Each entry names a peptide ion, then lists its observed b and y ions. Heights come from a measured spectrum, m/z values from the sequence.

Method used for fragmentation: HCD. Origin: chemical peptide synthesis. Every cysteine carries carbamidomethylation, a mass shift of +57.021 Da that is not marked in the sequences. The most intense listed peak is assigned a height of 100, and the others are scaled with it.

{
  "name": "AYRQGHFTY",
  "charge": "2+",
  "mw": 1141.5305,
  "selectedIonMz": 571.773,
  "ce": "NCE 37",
  "m_z": [182.081,235.108,283.129,284.132,357.178,391.209,430.712,481.236,519.267,576.289,713.348,860.416,908.437],
  "ab": [20,3,22,2,81,13,20,9,6,25,100,6,4],
  "ion": ["y1","b2","y2","y4²⁺","b6²⁺","b3","b7²⁺","b8²⁺","b4","b5","b6","b7","y7"]
}

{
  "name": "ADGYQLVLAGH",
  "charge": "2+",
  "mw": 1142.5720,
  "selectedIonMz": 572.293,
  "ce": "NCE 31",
  "m_z": [156.077,187.071,213.098,244.093,284.135,369.219,397.219,407.156,496.288,535.215,609.372,648.299,737.430,900.494,957.515],
  "ab": [100,30,60,42,69,3,86,12,70,7,78,9,43,8,16],
  "ion": ["y1","b2","y2","b3","y3","y7²⁺","y4","b4","y5","b5","y6","b6","y7","y8","y9"]
}

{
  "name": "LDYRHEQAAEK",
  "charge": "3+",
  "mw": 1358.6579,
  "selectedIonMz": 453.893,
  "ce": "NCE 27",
  "m_z": [147.113,229.118,276.155,343.174,347.193,406.698,407.696,418.230,471.725,484.749,507.244,542.762,546.288,548.283,566.281,607.283,623.794,675.331,685.342,814.384],
  "ab": [25,12,6,8,8,4,10,15,29,6,40,35,6,6,71,40,100,6,10,4],
  "ion": ["y1","b2","y2","b5²⁺","y3","y7²⁺","b6²⁺","y4","b7²⁺","y8²⁺","b8²⁺","b9²⁺","y5","b4","y9²⁺","b10²⁺","y10²⁺","y6","b5","b6"]
}

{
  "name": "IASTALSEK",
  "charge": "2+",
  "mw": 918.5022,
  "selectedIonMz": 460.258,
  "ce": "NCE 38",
  "m_z": [147.113,185.128,272.160,276.155,363.187,373.208,444.245,476.271,547.309,648.356,735.388,806.425],
  "ab": [46,69,10,23,100,15,4,36,35,17,46,41],
  "ion": ["y1","b2","b3","y2","y3","b4","b5","y4","y5","y6","y7","y8"]
}

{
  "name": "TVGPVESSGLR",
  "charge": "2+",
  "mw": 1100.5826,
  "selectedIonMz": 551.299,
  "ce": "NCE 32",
  "m_z": [175.119,201.123,258.145,345.224,355.198,422.730,432.257,451.241,519.289,648.331,747.400,757.373,844.452,901.474],
  "ab": [7,17,4,3,3,20,8,12,30,55,27,1,17,100],
  "ion": ["y1","b2","b3","y3","b4","y8²⁺","y4","y9²⁺","y5","y6","y7","b8","y8","y9"]
}

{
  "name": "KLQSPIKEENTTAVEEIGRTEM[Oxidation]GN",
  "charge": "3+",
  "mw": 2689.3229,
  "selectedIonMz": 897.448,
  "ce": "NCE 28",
  "m_z": [133.061,190.082,242.186,337.118,370.245,447.211,457.277,466.160,527.301,554.330,567.208,584.322,634.846,667.414,685.370,720.888,723.309,770.422,780.331,795.509,834.944,893.415,899.465,924.551,956.007,1012.465,1022.457,1053.594,1062.568,1113.092,1117.534,1151.500,1167.637,1177.614,1250.568,1251.131,1268.684,1281.621,1321.605,1440.769],
  "ab": [14,16,14,22,30,3,29,3,8,4,7,7,14,36,25,64,14,55,100,11,33,59,41,7,11,4,56,10,22,5,8,84,7,21,36,5,5,5,16,4],
  "ion": ["y1","y2","b2","y3","b3","y8²⁺","b4","y4","b9²⁺","b5","y5","b10²⁺","b11²⁺","b6","b12²⁺","b13²⁺","y6","b14²⁺","y7","b7","b15²⁺","y8","b16²⁺","b8","b17²⁺","y18²⁺","y9","b9","b19²⁺","b20²⁺","y20²⁺","y10","b10","b21²⁺","y11","b22²⁺","b11","y23²⁺","y12","b13"]
}

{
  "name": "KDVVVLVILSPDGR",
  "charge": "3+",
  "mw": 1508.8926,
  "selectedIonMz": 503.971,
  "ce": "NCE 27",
  "m_z": [222.614,232.140,266.130,322.672,327.713,343.198,347.167,377.247,379.214,433.789,442.266,444.220,490.331,531.252,533.847,541.334,644.336,654.419,753.487,757.420,856.489,866.571,979.655],
  "ab": [19,26,11,2,3,3,8,14,5,12,5,57,3,99,3,18,82,60,100,32,5,55,5],
  "ion": ["y4²⁺","y2","y5²⁺","y6²⁺","b6²⁺","b3","y3","b7²⁺","y7²⁺","b8²⁺","b4","y4","b9²⁺","y5","b10²⁺","b5","y6","b6","b7","y7","y8","b8","b9"]
}

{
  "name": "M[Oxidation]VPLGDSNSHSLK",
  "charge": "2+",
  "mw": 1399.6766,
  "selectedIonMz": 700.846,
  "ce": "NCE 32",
  "m_z": [147.113,247.111,260.197,344.164,347.229,472.725,484.288,529.267,571.320,577.794,685.363,772.395,887.422,944.443,1057.527,1154.580],
  "ab": [4,21,4,3,5,4,4,6,3,69,2,12,7,45,16,100],
  "ion": ["y1","b2","y2","b3","y3","y9²⁺","y4","y10²⁺","y5","y11²⁺","y6","y7","y8","y9","y10","y11"]
}